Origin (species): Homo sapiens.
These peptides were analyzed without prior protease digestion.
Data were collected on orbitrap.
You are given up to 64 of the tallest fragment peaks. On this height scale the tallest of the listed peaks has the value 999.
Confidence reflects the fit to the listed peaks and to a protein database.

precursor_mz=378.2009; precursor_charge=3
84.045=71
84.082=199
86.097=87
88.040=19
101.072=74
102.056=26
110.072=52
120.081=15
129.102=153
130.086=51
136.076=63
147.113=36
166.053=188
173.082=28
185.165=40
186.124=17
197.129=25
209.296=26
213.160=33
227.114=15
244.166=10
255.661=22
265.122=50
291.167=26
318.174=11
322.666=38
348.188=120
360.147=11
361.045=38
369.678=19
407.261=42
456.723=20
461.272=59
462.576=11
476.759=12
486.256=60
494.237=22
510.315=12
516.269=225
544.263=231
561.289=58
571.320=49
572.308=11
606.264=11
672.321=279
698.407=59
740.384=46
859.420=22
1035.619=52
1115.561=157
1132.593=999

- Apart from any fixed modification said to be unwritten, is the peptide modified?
  The answer is no.

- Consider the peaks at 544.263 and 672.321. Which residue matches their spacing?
  Gap: 128.058 | Match: glutamine (Q) | Residue mass: 128.059

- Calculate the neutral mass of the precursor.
  Using (m/z − 1.00728) × 3, the mass is 1131.581 Da.

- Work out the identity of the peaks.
  m/z 147.113: y1
m/z 291.167: y3
m/z 348.188: y4
m/z 461.272: y5
m/z 544.263: b4
m/z 672.321: b5
m/z 129.102: y1-H2O
m/z 130.086: y1-NH3
m/z 186.124: y2-H2O
m/z 571.320: y6-H2O
m/z 572.308: y6-NH3
m/z 227.114: b2-NH3
m/z 456.723: b8-NH3++
m/z 516.269: a4
m/z 1132.593: parent
m/z 84.045: imm. Q-NH3
m/z 84.082: imm. K-NH3
m/z 86.097: imm. L/I
m/z 101.072: imm. Q
m/z 110.072: imm. H
m/z 136.076: imm. Y

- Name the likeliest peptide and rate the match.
  SRYHQIGSGK
Probability: 99%

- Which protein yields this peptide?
  Heterogeneous nuclear ribonucleoprotein D-like (HNRNPDL, O14979), residues 293 to 302.

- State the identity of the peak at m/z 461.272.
  What appears at m/z 461.272 is y5, namely the last 5 residues (IGSGK), charge 1+.

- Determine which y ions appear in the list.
  y1, y3, y4 and y5.